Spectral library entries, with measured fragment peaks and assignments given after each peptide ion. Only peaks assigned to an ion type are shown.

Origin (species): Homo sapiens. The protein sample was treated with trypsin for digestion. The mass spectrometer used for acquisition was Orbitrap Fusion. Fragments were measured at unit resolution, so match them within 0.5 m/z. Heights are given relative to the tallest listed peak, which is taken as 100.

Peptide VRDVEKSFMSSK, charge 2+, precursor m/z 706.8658
129.1, int 100.0 = y1-H2O / 147.1, int 34.8 = y1 / 216.2, int 14.8 = y2-H2O / 234.1, int 28.8 = y2 / 321.2, int 25.7 = y3 /
371.3, int 13.1 = b3 / 434.3, int 6.6 = y4-H2O / 453.2, int 7.2 = b4-NH3 / 599.4, int 22.3 = y5 or b5 / 1025.5, int 9.3 = y9-NH3 /
1042.6, int 11.5 = y9
Certainty: confident, 99%